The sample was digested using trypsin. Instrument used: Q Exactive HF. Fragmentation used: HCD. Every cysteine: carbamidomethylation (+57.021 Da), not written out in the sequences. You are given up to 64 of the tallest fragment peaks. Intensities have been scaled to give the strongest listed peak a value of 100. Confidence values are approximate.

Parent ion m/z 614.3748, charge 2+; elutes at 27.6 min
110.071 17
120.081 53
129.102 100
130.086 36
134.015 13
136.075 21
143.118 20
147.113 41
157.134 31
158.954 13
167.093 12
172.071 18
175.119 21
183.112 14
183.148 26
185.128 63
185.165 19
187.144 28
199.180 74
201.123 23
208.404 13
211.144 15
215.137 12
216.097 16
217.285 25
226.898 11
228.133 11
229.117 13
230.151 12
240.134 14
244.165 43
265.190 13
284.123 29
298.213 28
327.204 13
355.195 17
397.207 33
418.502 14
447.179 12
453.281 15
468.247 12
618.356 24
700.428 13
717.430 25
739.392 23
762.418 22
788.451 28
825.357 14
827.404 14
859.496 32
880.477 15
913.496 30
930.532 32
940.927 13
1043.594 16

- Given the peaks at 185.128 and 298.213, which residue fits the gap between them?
  The match is leucine or isoleucine (L/I): gap 113.085, residue mass 113.084.

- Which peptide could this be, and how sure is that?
  1) ALLAAAVTTIQR: 99%

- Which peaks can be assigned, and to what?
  [(157.134, "a2"), (175.119, "y1"), (185.128, "b2"), (298.213, "b3"), (327.204, "int. LAAA"), (618.356, "y5"), (717.430, "y6"), (788.451, "y7"), (859.496, "y8"), (913.496, "y9-NH3"), (930.532, "y9")]

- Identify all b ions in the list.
  b2 and b3.

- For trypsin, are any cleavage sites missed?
  None were missed.

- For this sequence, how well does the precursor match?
  Computed m/z 614.3746, giving +0.3 ppm error.